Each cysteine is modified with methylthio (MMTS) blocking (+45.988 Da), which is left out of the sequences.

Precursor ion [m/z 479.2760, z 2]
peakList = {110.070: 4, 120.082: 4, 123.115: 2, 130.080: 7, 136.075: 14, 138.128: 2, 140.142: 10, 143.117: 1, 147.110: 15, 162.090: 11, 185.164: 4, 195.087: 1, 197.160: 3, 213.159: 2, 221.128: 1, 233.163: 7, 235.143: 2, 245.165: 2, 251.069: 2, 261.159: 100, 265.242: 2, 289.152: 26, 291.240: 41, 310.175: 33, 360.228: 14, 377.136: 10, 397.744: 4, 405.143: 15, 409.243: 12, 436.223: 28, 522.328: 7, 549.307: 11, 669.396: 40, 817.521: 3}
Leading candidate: [Delta:H(2)C(2)]-YVFLVYK
Confidence in the match: 85%
Lower-ranked matches: something else - 15%
Precursor mass error: +0.3 ppm
Share of listed intensity explained: 73%
Cleavages seen: 5 of 6
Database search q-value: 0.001
Precursor neutral mass: 956.537 Da
Marked peaks:
120.082  Imm-F
136.075  Imm-Y
147.110  y1
162.090  a1
185.164  LV-CO internal
213.159  LV internal
261.159  a2
289.152  b2
310.175  y2
360.228  VFL internal
409.243  y3
436.223  b3
522.328  y4
549.307  b4
669.396  y5

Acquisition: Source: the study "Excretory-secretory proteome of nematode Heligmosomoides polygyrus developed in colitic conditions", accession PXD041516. In terms of species, the sample is from Heligmosomoides polygyrus bakeri. Sample details: material: excretory-secretory products; time: L4 stage (6 days post infection). Proteolytic enzyme: trypsin. The instrument used was LTQ Orbitrap Elite.